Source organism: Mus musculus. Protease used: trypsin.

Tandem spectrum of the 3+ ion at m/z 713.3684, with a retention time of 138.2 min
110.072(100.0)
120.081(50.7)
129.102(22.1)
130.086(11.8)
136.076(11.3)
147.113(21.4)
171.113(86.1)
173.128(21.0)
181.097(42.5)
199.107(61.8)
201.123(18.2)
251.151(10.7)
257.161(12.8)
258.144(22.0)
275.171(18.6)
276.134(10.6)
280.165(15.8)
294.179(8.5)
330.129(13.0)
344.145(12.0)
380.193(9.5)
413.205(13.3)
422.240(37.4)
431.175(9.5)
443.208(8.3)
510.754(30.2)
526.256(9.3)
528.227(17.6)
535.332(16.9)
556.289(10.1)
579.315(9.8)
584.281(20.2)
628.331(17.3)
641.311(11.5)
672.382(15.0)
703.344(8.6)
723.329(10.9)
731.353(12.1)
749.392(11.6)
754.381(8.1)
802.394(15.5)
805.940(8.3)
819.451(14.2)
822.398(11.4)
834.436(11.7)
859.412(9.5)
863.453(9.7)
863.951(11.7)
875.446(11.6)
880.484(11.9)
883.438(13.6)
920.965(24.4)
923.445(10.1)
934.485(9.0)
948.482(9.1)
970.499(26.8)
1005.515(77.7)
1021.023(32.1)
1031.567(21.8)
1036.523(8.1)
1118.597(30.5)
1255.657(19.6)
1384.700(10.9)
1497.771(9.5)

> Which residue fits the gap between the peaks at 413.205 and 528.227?
Taking the difference yields 115.022, in agreement with aspartate (D), residue mass 115.027.

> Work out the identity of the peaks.
147.11 y1, 275.17 y2, 422.24 y3, 672.38 y5, 819.45 y6, 1005.52 y8, 1118.60 y9, 1255.66 y10, 628.33 y10^2, 1384.70 y11, 1497.77 y12, 749.39 y12^2, 805.94 y13^2, 863.45 y14^2, 920.97 y15^2, 970.50 y16^2, 1021.02 y17^2, 199.11 b2, 413.21 b4, 528.23 b5, 641.31 b6, 883.44 b8, 510.75 b9^2, 802.39 b14^2, 129.10 y1-18, 130.09 y1-17, 257.16 y2-18, 258.14 y2-17, 181.10 b2-18, 280.17 b3-18, 171.11 a2, 173.13 internal TV-28, 201.12 internal TV, 251.15 internal HI, 276.13 internal FQ, 330.13 internal VDD, 344.15 internal DDI, 380.19 internal LEH, 431.18 internal TVDD, 110.07 imm. H, 120.08 imm. F, 863.95 y14^2 13C

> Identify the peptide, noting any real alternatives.
1. PTVDDILEHIGEFHLFQK 99%

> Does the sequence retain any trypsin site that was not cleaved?
There are none.

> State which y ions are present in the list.
y1, y2, y3, y5, y6, y8, y9, y10, y11, y12, y13, y14, y15, y16 and y17.

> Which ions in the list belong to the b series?
b2, b4, b5, b6, b8, b9 and b14.

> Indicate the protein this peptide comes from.
Solute carrier family 22 member 2 (Slc22a2, O70577), residues 2 to 19.